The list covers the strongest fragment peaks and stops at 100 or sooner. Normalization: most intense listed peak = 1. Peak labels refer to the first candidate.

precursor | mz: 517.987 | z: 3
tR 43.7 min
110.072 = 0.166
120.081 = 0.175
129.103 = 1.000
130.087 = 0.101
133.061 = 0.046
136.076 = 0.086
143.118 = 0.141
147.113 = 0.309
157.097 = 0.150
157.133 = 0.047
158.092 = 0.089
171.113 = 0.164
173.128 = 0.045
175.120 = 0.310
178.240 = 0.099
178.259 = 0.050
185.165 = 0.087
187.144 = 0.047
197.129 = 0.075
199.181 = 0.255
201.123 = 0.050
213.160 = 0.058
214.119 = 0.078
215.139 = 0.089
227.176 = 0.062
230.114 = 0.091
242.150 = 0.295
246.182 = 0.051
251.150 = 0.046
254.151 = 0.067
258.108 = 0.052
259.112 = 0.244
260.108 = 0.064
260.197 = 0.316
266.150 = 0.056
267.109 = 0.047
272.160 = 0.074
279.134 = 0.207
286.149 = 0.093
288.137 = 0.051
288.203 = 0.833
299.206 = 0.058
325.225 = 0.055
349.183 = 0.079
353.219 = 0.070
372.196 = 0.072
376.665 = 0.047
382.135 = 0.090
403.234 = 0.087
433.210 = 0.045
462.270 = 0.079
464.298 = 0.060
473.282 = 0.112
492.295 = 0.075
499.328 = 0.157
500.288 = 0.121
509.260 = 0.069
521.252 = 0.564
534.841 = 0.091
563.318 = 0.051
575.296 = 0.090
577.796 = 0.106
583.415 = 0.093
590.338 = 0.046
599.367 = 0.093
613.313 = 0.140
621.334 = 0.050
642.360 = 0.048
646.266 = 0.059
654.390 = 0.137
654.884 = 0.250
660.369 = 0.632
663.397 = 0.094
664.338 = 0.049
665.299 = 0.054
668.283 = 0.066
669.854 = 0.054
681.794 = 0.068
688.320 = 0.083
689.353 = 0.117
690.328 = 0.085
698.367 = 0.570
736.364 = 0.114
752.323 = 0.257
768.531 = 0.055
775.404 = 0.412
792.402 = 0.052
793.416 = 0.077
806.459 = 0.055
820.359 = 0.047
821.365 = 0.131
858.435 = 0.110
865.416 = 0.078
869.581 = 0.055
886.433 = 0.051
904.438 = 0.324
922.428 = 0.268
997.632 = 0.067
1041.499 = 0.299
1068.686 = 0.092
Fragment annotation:
y1 +K: 147.11
y2 +L: 260.20
y3++ +L: 187.14
y5 +PI: 583.42
y7 +GK: 768.53
y8 +T: 869.58
y10 +GA: 997.63
y10++: 499.33
y11 +A: 1068.69
y11++: 534.84
y12++ +E: 599.37
y13++ +Q: 663.40
b2 +LL: 227.18
b12++: 590.34
y1-H2O: 129.10
y1-NH3: 130.09
y13-H2O++: 654.39
y13-NH3++: 654.88
a2: 199.18
Match: LLQEAGATGKPILLK
Match probability: 0.99
Could also be: -
Modifications: none | Chemical formula: C71H126N18O20 | Monoisotopic mass: 1550.9396 Da | Explained intensity: 24% | Bonds covered: 10 of 14 | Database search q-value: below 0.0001 | Order taken from the database: G6-A7, G9-K10, P11-I12

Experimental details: The sample under study is from Moorella thermoacetica ATCC 39073. Sample conditions: strain: ATCC 39073. Proteins were cut into peptides with trypsin. Measured on Orbitrap Fusion Lumos (HCD).